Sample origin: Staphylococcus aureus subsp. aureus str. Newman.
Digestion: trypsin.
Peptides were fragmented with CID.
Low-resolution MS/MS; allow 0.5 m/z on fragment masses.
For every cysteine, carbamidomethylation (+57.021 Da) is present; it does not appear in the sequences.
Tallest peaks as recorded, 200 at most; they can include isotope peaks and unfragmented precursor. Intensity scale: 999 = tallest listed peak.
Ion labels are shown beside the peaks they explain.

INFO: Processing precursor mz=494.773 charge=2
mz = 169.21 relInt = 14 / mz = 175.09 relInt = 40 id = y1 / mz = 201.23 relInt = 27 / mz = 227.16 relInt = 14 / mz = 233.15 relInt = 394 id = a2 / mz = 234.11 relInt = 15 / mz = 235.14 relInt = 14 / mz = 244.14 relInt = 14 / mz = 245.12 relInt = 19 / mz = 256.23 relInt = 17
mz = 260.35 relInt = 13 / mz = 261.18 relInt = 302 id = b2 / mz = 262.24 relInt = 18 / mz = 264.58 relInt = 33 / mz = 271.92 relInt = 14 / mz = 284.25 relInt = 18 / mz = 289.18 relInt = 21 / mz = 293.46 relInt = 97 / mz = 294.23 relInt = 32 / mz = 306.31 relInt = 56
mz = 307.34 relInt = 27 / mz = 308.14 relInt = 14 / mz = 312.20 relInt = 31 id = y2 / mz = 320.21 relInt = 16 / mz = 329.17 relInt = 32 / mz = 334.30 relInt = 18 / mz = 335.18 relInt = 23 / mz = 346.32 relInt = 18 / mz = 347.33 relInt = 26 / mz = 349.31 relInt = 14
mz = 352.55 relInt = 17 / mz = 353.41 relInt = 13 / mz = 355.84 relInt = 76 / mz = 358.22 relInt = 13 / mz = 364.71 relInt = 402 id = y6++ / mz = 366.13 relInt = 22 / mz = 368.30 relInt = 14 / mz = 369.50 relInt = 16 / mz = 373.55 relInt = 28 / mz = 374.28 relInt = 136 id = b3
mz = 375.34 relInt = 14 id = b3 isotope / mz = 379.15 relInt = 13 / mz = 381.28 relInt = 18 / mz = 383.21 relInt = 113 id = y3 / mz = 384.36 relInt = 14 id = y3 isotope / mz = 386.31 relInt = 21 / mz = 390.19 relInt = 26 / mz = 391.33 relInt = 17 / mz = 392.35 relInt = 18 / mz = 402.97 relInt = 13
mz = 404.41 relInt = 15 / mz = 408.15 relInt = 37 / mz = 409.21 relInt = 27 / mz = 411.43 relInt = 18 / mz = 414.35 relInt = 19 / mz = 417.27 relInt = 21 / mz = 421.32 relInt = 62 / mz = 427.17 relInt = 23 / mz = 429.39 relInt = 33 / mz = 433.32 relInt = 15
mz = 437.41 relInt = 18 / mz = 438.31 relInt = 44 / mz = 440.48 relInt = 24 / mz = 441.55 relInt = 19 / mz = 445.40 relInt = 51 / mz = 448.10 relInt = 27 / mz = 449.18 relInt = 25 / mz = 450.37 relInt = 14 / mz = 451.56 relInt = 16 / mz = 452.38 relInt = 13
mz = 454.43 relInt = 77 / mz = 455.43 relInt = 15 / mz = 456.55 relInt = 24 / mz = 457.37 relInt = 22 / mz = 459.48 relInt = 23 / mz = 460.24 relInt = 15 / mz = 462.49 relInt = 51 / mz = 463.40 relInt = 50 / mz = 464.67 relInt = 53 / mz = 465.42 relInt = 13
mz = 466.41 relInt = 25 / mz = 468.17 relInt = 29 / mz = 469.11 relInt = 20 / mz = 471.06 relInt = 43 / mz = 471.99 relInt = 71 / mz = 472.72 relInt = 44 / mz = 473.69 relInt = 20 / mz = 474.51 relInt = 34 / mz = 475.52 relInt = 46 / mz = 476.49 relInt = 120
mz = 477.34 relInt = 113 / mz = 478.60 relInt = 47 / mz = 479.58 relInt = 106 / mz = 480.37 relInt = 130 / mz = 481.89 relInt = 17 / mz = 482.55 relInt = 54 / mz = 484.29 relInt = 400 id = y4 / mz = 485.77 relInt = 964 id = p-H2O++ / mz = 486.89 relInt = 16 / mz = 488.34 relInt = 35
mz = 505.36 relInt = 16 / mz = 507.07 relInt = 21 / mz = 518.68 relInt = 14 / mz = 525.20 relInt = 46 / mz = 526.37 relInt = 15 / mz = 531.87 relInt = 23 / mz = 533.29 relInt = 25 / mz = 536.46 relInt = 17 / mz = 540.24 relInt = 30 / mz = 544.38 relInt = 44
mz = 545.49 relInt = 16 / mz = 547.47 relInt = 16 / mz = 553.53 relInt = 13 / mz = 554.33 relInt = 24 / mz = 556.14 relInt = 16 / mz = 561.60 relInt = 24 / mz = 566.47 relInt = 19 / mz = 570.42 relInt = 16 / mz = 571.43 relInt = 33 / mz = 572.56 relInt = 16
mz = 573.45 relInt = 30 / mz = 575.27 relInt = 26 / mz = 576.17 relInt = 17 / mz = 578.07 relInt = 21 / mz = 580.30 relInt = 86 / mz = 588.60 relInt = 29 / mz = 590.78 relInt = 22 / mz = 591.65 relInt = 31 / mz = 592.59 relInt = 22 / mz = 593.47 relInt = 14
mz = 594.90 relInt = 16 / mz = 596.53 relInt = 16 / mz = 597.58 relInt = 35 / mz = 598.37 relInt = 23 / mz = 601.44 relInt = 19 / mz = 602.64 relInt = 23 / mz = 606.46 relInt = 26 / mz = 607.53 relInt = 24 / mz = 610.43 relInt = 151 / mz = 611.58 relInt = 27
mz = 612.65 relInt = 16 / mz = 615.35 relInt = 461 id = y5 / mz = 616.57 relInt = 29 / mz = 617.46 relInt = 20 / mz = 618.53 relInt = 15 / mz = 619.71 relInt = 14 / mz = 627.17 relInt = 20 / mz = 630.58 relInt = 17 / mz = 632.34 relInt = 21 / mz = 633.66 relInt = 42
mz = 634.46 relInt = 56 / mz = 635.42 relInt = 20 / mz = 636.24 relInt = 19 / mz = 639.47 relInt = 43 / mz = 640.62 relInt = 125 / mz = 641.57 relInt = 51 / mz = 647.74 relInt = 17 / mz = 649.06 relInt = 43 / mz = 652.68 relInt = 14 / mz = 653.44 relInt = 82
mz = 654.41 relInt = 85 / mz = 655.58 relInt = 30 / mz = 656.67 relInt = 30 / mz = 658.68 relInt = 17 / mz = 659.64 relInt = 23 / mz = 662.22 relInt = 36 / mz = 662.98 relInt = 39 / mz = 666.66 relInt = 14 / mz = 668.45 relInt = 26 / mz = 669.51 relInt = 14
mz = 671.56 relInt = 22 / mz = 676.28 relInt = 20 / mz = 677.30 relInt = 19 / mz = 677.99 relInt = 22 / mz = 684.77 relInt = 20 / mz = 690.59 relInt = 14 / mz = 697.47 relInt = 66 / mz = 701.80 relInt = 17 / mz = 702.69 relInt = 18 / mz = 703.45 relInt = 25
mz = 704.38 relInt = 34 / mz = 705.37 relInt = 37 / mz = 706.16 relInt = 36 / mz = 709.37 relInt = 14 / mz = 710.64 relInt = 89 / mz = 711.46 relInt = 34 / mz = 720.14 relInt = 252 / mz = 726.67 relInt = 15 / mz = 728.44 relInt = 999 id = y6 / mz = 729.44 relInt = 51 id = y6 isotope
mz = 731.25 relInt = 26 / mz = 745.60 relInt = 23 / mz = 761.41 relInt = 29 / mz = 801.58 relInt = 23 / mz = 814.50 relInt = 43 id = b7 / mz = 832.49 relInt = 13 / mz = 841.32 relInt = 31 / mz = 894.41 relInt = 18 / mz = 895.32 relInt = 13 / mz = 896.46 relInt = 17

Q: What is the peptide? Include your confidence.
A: FILMTAHR (near certain, 99%)

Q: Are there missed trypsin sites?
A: No missed sites.

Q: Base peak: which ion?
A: What appears at m/z 728.44 is y6, namely the last 6 residues (LMTAHR), charge 1+.

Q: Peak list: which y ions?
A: y1, y2, y3, y4, y5 and y6.

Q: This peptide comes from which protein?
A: UDP-N-acetylglucosamine 2-epimerase (non-hydrolyzing) (mnaA, A0A0H3KHZ3), residues 200 to 207.